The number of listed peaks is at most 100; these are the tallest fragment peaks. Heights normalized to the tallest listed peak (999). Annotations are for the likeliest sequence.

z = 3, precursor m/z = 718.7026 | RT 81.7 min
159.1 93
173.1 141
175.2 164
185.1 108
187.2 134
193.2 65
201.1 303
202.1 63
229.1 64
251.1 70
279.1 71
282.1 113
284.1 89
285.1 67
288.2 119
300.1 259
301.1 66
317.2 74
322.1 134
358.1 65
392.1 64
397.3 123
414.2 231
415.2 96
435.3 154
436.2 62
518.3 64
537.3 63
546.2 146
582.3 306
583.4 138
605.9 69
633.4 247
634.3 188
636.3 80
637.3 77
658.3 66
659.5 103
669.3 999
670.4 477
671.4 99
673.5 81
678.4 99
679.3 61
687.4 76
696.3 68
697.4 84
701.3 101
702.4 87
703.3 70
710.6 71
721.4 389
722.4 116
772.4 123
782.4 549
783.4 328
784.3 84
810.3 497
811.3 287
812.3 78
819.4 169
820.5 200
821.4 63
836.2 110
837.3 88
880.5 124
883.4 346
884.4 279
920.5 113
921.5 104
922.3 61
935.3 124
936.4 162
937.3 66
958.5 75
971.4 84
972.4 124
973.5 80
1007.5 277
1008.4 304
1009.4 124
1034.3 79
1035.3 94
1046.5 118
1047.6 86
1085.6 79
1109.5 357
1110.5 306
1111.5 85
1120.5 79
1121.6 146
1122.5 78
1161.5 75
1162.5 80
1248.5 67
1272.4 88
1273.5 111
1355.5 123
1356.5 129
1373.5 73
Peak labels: {"175.2": "y(1)", "288.2": "y(2)", "435.3": "y(3)", "633.4": "y(5)", "317.2": "y(5) 2+", "819.4": "y(7)", "920.5": "y(8)", "1007.5": "y(9)", "1120.5": "y(10)", "201.1": "b(2)", "300.1": "b(3)", "721.4": "b(6)", "836.2": "b(7)", "935.3": "b(8)", "1034.3": "b(9)", "810.3": "b(15) 2+", "282.1": "b(3)-H2O", "659.5": "b(12)-H2O 2+", "173.1": "a(2)", "436.2": "y(3) isotope", "722.4": "b(6) isotope"}
Suggested sequence: AEVEEYDVVISTVSPTFIR (near certain)
Chemical formula: C97H152N22O33
Matched intensity: 25%
Backbone bonds with an ion: 14 of 18
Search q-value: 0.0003
Neutral mass: 2153.086 Da

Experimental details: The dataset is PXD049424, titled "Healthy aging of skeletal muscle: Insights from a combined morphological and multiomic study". Taxon: Homo sapiens. Conditions of this sample: material: skeletal muscle biopsy; clinical group: healthy (no neuromuscular disorder); extract: whole tissue protein lysate, tryptic digest. Enzymatic digestion was performed using trypsin. Instrument used: Orbitrap Fusion Lumos. Fragmentation used: HCD. Expect fragment mass errors of up to 0.5 m/z.